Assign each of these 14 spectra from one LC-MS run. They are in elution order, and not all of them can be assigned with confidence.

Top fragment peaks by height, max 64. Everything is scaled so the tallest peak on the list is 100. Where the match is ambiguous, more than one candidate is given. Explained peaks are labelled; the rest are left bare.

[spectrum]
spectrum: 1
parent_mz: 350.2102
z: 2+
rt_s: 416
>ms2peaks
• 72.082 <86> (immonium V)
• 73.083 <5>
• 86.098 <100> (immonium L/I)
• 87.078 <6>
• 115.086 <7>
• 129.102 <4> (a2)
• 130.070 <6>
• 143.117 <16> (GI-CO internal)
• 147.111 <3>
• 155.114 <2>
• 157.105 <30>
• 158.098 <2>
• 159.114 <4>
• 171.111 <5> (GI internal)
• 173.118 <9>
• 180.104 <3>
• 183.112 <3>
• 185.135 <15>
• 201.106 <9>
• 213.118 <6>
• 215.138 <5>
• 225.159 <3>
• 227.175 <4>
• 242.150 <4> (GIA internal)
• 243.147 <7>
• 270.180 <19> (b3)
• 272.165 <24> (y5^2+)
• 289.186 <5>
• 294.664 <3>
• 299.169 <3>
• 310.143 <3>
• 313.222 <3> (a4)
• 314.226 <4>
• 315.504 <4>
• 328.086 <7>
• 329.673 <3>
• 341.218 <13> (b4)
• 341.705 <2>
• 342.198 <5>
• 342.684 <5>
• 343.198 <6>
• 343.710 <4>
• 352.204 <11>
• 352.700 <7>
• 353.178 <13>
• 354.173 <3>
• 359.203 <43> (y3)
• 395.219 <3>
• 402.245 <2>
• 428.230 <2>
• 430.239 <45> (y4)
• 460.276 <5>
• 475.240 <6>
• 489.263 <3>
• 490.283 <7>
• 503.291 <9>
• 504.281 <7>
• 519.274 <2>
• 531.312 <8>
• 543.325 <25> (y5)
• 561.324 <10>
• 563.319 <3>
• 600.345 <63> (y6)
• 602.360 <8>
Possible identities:
* VGIAPSR, probable

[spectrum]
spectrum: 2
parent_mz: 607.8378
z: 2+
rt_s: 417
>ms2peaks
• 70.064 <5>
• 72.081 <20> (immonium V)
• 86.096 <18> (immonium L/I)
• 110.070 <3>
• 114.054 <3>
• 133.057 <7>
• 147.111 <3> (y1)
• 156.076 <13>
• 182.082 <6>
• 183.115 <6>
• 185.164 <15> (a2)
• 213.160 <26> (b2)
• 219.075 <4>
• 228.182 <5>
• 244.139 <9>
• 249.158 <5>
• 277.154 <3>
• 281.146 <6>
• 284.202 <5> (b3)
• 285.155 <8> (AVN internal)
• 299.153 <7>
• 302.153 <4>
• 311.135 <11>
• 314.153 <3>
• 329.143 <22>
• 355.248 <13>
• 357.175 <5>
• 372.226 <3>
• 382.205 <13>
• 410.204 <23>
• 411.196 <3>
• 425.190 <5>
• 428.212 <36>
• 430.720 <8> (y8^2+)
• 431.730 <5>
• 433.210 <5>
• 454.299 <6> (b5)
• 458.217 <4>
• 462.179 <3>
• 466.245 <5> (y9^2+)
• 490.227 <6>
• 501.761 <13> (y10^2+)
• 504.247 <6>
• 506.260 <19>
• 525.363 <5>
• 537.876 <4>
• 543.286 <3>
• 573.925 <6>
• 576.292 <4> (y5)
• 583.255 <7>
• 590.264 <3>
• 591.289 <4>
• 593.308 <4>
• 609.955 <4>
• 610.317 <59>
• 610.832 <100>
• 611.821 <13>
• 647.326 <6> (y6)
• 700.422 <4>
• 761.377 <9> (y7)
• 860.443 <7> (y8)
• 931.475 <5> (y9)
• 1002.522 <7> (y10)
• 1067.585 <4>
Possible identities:
* VLAAVNAGDKEK, confident

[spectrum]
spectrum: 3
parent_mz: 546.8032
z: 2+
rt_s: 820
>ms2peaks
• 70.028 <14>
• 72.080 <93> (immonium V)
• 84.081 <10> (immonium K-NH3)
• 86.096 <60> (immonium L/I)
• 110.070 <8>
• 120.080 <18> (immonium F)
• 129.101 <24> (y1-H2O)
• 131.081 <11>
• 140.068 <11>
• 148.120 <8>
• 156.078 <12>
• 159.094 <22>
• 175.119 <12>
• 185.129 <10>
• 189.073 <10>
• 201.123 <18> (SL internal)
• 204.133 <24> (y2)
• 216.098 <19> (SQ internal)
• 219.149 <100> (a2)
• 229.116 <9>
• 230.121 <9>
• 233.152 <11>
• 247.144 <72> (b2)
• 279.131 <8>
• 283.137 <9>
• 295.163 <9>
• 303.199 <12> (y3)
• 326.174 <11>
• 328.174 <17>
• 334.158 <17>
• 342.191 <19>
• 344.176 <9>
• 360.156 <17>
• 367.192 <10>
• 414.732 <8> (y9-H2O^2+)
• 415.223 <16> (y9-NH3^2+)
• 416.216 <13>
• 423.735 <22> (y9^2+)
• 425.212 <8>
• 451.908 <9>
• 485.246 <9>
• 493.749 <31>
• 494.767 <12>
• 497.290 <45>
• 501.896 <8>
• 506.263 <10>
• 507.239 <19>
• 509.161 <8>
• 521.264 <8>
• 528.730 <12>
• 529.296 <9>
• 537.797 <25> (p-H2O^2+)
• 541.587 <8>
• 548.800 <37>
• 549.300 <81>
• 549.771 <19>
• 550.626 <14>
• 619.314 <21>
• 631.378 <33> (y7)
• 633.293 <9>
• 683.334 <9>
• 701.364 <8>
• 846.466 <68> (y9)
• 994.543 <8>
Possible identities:
* VFSQGASLVGK, probable

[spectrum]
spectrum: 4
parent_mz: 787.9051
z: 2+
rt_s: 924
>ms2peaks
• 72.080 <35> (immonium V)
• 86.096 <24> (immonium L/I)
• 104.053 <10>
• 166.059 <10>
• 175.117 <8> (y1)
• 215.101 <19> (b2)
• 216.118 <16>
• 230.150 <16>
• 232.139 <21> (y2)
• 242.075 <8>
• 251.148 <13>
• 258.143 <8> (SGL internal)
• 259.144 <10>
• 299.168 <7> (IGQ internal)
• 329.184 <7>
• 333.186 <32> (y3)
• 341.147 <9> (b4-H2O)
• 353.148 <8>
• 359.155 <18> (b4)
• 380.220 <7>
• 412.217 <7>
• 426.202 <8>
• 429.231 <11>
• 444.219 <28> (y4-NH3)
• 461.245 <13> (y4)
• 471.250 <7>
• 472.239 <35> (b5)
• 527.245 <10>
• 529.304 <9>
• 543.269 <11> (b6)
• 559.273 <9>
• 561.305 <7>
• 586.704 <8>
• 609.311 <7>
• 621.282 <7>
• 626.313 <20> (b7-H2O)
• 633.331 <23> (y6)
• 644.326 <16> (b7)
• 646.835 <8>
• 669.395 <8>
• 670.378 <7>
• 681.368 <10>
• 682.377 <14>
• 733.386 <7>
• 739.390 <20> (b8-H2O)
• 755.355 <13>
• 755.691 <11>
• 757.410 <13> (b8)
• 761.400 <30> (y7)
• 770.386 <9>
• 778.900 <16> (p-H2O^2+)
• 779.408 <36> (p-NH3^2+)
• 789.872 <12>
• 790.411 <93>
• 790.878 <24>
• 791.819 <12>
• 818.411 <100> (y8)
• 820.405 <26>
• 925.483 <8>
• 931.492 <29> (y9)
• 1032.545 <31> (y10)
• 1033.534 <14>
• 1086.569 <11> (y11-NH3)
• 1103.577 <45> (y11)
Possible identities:
* VDSGLATIGQTAQTGR, confident

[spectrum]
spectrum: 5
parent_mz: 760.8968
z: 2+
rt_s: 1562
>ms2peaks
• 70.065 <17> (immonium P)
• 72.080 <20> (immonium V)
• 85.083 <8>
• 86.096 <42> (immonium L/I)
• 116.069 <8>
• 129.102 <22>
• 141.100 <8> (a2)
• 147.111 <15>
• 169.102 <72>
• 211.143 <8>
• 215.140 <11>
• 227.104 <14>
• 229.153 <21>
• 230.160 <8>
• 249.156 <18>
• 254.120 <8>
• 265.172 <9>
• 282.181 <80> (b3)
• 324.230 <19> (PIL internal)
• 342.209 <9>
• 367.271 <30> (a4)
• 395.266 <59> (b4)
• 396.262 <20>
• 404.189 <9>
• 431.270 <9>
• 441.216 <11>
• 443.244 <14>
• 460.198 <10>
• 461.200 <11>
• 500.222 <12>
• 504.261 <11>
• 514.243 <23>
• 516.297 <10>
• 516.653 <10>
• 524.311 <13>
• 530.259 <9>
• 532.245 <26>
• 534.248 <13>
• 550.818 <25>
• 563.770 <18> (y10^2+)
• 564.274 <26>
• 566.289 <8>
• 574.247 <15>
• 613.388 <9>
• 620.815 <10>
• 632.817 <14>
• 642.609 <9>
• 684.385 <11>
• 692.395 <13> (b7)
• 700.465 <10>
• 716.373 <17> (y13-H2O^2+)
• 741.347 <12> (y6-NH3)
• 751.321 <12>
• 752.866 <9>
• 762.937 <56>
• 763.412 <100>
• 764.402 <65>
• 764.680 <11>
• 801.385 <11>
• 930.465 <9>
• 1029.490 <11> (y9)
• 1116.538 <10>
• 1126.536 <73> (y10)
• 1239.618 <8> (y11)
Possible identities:
* APILPAEAPEEVER, probable

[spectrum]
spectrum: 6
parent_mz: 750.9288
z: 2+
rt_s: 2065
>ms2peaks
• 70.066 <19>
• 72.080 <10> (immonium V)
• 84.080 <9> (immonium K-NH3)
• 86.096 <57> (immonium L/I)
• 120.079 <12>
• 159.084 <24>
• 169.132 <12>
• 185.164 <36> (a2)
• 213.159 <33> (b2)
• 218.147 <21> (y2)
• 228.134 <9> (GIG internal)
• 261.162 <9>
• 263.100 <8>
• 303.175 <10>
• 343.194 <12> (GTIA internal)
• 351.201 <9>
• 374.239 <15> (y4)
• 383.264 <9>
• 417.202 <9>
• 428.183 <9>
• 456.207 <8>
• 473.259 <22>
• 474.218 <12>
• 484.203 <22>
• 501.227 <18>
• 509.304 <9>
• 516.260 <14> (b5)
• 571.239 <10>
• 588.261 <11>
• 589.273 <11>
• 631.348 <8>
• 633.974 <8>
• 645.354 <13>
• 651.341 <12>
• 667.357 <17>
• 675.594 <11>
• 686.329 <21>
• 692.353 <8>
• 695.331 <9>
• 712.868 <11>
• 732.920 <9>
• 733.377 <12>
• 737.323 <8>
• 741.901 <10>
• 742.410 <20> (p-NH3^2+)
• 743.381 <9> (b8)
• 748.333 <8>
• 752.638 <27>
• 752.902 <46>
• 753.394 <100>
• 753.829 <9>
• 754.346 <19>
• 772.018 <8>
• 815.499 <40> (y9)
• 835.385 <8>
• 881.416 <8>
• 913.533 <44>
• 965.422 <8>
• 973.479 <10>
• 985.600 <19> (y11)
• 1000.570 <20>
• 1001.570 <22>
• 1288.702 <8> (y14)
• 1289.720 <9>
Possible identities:
* LVSSEGIGTIAVGVAK, probable

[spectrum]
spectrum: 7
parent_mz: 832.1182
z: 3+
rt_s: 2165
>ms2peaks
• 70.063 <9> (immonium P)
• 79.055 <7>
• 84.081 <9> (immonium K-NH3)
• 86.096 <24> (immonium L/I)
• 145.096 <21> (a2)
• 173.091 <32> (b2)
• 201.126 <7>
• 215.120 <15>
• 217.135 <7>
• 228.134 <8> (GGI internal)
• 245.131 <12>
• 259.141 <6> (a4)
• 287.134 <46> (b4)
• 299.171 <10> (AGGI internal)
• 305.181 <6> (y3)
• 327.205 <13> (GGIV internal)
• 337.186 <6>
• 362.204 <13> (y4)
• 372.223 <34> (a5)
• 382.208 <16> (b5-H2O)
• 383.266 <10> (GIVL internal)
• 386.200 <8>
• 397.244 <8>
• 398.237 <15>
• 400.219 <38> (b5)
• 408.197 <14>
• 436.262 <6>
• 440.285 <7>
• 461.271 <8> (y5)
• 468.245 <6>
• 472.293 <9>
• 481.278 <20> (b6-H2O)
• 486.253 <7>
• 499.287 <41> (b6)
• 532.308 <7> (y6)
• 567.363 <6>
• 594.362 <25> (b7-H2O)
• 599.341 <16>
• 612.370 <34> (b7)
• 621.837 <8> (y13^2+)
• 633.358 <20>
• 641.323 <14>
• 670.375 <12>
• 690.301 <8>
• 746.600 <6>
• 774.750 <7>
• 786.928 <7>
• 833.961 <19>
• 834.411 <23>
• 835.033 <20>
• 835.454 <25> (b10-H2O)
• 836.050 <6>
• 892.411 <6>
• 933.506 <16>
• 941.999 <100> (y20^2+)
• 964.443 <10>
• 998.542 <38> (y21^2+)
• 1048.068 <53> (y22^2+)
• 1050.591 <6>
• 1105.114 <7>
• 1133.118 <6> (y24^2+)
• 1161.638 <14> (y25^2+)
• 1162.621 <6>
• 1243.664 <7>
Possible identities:
* TAGGIVLPGSAAEKPSQGEVLAVGTGK, probable

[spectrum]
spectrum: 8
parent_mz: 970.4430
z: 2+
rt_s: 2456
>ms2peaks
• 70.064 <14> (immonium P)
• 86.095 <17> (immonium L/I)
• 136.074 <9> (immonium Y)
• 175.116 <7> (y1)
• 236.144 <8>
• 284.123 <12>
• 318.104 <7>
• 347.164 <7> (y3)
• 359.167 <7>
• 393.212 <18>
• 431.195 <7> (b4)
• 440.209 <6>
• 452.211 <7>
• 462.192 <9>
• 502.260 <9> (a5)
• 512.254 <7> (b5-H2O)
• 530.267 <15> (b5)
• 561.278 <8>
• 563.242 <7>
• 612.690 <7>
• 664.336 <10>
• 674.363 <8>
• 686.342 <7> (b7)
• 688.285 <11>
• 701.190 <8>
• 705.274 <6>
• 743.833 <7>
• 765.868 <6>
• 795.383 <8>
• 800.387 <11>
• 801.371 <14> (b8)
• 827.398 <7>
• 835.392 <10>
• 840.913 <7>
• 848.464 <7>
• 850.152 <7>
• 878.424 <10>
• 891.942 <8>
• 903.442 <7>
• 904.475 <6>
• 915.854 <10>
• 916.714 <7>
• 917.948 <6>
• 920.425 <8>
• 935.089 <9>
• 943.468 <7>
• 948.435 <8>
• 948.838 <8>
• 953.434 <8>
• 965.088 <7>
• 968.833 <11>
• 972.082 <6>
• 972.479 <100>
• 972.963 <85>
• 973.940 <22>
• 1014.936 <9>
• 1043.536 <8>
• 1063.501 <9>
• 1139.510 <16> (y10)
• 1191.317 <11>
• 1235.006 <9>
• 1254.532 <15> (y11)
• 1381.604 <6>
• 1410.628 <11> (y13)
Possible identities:
* FPGEVGVDGDYMIVNGDR, probable

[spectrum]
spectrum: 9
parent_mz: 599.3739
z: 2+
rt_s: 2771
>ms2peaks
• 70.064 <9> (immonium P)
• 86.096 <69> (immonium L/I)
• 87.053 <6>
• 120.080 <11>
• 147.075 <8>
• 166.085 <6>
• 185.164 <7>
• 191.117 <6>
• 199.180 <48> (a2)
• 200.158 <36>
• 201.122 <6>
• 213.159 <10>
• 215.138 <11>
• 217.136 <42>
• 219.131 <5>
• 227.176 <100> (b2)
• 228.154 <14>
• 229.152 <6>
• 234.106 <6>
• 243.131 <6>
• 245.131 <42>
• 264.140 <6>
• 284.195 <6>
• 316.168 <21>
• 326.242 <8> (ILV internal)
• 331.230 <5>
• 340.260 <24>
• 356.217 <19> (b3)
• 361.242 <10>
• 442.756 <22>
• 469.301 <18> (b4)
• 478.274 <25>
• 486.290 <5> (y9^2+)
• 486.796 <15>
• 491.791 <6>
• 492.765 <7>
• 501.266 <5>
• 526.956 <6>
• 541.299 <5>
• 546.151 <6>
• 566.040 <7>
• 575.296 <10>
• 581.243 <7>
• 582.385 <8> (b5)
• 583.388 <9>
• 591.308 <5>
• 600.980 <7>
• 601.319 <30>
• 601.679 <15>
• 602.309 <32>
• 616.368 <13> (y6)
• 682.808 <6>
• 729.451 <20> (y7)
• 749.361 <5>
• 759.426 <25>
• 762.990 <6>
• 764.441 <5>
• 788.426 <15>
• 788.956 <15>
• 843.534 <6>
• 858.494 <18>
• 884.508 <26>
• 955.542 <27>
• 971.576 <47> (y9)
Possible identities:
* LLEILVSPVSK, likely
Likely also present: MIAPVLDEIAK, 2+, precursor 600.33. Ions: b2 245.131, b3 316.168, y3 331.230, y8 884.508, y9 955.542

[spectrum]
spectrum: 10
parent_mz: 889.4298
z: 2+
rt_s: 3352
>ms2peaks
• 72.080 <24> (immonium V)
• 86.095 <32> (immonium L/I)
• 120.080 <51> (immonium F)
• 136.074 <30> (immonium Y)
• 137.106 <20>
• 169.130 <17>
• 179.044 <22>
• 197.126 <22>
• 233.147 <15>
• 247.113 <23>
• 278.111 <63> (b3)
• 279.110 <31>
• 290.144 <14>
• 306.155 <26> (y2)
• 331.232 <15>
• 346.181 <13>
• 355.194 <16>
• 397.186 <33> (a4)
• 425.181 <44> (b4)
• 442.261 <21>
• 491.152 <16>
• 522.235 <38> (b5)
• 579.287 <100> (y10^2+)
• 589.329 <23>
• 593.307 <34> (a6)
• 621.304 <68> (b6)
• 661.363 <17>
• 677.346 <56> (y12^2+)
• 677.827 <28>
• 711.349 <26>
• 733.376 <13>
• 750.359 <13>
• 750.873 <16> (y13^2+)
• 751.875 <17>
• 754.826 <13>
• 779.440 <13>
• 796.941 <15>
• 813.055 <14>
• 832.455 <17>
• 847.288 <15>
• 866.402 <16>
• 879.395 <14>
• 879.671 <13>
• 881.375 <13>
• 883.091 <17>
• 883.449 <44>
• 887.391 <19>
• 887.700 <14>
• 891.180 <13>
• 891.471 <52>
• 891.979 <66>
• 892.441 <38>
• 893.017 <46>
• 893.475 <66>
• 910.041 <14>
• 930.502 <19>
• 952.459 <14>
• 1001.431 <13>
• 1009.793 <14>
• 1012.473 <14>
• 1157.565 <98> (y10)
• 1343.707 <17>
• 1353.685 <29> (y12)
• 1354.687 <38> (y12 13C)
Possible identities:
* GGYFPVPPVDSLQDMR, probable

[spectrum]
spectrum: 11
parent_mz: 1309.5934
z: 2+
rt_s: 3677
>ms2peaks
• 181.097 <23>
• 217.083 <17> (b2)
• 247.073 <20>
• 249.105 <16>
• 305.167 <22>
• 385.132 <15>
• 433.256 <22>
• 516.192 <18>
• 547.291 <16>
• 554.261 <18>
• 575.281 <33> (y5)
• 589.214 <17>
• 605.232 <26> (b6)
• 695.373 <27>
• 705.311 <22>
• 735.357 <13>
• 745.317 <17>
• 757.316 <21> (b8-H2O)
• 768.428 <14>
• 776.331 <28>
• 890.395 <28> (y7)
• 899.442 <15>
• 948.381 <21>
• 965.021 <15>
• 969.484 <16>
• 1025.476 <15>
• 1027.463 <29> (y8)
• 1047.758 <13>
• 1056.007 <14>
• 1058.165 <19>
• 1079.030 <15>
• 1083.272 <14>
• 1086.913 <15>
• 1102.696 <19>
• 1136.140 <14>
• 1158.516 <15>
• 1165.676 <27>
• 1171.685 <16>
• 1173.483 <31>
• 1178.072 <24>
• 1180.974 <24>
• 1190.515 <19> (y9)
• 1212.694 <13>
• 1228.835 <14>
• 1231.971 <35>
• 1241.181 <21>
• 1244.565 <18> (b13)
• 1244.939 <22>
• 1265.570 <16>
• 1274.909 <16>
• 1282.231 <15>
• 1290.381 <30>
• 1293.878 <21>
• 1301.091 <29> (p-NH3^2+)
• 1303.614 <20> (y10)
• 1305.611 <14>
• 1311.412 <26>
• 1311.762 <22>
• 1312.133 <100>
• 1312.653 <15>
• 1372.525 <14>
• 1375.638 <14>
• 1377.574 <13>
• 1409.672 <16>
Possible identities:
* SEMDAAVAGNLGQALYHWEAAEER, probable

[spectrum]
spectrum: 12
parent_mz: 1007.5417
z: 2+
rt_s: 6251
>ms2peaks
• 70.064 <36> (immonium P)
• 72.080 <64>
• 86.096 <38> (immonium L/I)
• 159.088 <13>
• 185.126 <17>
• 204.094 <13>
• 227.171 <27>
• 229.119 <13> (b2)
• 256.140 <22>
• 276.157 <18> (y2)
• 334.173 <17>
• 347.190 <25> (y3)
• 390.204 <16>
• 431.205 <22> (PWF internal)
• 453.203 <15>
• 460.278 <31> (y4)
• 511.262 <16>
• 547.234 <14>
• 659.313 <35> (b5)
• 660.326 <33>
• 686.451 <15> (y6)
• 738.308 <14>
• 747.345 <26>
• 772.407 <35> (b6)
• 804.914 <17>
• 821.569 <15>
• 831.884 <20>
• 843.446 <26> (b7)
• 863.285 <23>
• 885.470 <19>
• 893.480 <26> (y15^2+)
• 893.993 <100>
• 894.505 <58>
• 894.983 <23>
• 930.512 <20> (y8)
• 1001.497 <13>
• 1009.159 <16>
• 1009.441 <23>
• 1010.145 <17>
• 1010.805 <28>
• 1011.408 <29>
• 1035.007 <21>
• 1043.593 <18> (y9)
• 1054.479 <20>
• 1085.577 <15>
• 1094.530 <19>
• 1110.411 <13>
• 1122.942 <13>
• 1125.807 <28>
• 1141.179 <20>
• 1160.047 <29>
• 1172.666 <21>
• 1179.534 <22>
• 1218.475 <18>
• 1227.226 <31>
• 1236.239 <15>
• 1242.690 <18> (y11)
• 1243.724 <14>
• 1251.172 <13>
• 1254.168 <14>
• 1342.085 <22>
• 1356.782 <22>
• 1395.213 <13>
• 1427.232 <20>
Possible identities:
* IDPWFLAQIEDLLIAEK, confident

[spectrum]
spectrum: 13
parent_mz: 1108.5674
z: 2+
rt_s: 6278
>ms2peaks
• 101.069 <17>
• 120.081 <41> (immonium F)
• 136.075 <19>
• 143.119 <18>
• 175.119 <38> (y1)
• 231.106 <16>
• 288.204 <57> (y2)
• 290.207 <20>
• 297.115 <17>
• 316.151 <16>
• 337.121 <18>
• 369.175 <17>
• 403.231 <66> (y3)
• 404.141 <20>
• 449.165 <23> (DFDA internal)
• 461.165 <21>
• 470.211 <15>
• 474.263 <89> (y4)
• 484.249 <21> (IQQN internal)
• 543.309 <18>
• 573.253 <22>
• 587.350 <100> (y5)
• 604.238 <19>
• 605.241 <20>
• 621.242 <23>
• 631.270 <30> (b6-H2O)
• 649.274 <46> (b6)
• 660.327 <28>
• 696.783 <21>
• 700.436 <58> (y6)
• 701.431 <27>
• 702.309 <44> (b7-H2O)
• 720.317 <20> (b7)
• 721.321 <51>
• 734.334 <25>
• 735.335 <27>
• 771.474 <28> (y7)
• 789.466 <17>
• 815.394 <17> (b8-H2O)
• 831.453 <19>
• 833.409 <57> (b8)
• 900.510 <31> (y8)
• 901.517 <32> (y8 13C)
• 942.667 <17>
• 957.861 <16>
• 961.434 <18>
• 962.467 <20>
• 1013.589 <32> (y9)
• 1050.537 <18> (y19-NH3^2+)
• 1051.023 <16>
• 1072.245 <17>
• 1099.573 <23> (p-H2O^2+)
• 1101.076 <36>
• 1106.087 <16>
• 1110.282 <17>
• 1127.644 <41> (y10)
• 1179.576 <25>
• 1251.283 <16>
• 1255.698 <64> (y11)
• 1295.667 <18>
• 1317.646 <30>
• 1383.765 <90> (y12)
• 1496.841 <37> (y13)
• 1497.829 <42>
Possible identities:
* VDFDATAIQQNLEALLADLR, probable

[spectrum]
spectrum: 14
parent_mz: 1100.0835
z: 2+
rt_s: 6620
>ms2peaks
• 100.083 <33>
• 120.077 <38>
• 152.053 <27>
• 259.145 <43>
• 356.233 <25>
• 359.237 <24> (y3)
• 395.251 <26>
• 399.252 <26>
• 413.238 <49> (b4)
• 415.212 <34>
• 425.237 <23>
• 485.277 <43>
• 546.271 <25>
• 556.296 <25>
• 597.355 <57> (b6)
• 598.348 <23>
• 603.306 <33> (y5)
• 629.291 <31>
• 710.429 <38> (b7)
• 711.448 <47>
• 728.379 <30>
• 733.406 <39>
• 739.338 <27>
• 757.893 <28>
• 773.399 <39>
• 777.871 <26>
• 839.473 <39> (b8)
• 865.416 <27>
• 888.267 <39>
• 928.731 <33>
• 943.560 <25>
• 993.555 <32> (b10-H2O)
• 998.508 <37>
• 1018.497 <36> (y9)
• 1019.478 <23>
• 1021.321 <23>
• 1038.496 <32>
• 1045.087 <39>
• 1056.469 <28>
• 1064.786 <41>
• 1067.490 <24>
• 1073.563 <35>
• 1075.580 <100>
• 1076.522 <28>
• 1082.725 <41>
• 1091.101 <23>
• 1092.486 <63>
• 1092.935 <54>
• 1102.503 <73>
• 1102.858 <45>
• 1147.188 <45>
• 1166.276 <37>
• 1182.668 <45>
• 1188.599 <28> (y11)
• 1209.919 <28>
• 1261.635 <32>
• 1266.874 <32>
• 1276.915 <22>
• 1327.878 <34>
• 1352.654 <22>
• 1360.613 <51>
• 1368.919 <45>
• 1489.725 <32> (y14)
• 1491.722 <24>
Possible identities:
* IGIEALIETALGMANVEDIAR, probable

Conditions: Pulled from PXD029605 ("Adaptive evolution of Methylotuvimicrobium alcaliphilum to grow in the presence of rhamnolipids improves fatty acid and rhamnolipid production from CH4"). Species sampled: Methylotuvimicrobium alcaliphilum 20Z. Batch cultures in 10 ml Pi medium (3% NaCl) under methane:air at 30°C; cells harvested at 24 and 48 h, stored at −80°C; whole-proteome digestion and LC-MS/MS per published protocol; label-free NSAF quantification. Sample conditions: material: cells; medium: Pi medium with methane. The digestion used trypsin. The experiment used 6550 iFunnel Q-TOF LC/MS as its mass spectrometer.